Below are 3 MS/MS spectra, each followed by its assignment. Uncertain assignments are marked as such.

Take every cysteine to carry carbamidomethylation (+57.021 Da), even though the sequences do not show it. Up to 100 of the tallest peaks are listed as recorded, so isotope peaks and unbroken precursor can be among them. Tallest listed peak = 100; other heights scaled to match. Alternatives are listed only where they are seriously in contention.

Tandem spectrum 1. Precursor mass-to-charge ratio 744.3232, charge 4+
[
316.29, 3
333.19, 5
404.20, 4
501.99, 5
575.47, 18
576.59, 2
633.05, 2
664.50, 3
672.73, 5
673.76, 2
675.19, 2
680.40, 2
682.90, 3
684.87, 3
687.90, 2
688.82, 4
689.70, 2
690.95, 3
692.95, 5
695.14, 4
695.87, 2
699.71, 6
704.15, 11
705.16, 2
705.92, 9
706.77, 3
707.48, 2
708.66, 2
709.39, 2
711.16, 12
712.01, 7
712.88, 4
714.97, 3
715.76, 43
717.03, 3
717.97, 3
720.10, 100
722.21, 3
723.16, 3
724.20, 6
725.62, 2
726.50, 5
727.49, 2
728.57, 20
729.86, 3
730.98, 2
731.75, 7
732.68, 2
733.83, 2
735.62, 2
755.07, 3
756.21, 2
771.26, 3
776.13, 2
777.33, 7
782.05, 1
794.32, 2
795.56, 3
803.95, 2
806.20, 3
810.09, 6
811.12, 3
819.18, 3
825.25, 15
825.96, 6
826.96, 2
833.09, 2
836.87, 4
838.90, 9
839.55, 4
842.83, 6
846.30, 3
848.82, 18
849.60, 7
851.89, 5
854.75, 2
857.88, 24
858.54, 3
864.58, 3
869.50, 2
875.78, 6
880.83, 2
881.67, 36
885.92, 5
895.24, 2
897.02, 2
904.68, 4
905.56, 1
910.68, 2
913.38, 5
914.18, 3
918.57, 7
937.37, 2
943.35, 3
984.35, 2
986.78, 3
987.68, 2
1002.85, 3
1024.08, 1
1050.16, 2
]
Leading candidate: M[+15.9949]GQAGS[+79.9663]TISNSHAQPFDFPDDSQNAKK
Probability correct: 0.45
Next best: M[+15.9949]GQAGSTISNS[+79.9663]HAQPFDFPDDSQNAKK 0.25; M[+15.9949]GQAGST[+79.9663]ISNSHAQPFDFPDDSQNAKK 0.15; M[+15.9949]GQAGSTIS[+79.9663]NSHAQPFDFPDDSQNAKK 0.10
The fragments leave the site open.
Fragment assignments (best match): [(333.19, "b3"), (404.20, "b4"), (575.47, "y10²⁺"), (684.87, "b14-H3PO4²⁺"), (711.16, "b7-H2O"), (712.01, "b7-H2O 13C"), (720.10, "precursor-H3PO4⁴⁺"), (825.25, "b8-NH3 or y23-H3PO4³⁺"), (838.90, "y22³⁺"), (848.82, "y24-H3PO4³⁺"), (857.88, "y23³⁺"), (864.58, "b17-H3PO4²⁺"), (881.67, "y24³⁺")]

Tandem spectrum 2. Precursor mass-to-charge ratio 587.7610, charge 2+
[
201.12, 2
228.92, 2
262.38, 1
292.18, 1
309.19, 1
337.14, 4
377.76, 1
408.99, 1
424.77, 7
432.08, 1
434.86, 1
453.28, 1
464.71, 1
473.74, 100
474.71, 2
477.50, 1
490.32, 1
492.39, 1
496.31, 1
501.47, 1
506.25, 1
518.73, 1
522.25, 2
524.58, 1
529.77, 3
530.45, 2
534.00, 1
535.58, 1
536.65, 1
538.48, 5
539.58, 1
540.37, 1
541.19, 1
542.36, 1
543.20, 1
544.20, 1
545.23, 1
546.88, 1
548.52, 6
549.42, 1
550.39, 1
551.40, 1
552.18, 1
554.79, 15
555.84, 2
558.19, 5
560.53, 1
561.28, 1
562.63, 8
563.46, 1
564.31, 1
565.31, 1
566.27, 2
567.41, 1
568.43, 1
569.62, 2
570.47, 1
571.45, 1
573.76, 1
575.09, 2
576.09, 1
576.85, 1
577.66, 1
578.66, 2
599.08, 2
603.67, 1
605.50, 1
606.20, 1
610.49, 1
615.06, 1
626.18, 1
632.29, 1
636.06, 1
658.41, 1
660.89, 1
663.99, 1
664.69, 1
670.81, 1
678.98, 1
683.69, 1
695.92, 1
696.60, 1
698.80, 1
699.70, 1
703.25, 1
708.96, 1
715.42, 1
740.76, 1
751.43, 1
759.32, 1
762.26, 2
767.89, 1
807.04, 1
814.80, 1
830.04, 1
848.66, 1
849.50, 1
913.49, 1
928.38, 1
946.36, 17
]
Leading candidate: DIPSYGSLS[+79.9663]R
Probability correct: 0.50
Next best: DIPSYGS[+79.9663]LSR 0.45
The fragments leave the site open.
Fragment assignments (best match): [(201.12, "a2"), (228.92, "b2"), (424.77, "y8-H3PO4²⁺"), (473.74, "y8²⁺"), (530.45, "y9²⁺"), (558.19, "b5-H2O"), (946.36, "y8")]

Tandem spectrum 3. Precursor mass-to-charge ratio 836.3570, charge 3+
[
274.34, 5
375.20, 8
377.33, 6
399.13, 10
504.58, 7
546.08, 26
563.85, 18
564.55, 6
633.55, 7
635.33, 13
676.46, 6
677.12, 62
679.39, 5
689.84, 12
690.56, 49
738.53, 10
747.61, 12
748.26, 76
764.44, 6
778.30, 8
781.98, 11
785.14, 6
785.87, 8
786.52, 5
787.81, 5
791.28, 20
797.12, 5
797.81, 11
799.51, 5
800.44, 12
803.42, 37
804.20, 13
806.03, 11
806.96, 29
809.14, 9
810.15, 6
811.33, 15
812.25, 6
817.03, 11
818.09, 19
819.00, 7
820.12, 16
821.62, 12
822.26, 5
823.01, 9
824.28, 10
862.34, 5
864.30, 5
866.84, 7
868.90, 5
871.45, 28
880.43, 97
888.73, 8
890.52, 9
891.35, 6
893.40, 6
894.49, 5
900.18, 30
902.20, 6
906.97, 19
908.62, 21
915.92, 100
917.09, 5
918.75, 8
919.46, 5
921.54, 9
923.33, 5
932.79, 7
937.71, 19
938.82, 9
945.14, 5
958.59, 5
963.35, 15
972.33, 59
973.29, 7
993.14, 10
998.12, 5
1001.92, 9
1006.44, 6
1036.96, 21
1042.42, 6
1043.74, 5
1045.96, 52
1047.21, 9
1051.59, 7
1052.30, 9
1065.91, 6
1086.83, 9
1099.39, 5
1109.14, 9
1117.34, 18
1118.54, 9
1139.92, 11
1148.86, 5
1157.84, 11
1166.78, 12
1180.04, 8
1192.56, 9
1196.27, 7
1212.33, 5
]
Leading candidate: [+42.0106]-ADSTFLAPELS[+79.9663]DTESMGEETVR
Probability correct: 0.85
Next best: [+42.0106]-ADSTFLAPELSDT[+79.9663]ESMGEETVR 0.10
The fragments leave the site open.
Modified residues: acetylation on the N-terminus and phosphorylation on S11
Formula: C101H160N25O45PS
Order not fixed by the main ion series: A1-D2, S3-T4, P8-E14, S15-M16
Fragment assignments (best match): [(375.20, "y3"), (399.13, "b4-H2O"), (546.08, "b5-H2O"), (677.12, "b6"), (690.56, "y6"), (748.26, "b7"), (791.28, "b14-H2O²⁺"), (800.44, "b14²⁺"), (803.42, "precursor-H3PO4³⁺"), (866.84, "y16-H3PO4²⁺"), (880.43, "y15²⁺"), (888.73, "b17-H3PO4²⁺"), (900.18, "b16-H2O²⁺"), (915.92, "y16²⁺"), (923.33, "y17-H3PO4²⁺"), (937.71, "b17²⁺"), (972.33, "y17²⁺"), (1045.96, "y18²⁺"), (1117.34, "b20²⁺"), (1139.92, "y20²⁺"), (1166.78, "b21²⁺")]

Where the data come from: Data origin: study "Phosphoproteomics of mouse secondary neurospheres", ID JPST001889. Species sampled: Mus musculus. Proteins extracted from secondary neurospheres, digested, phosphopeptides enriched by HAMMOC (hydroxy acid-modified metal oxide chromatography), label-free nanoLC-MS/MS on LTQ Orbitrap, Mascot search, phosphopeptide peak areas clustered. Digestion of the proteins employed trypsin. These spectra were measured on LTQ Orbitrap. Fragment masses are of low resolution, good to about 0.5 m/z.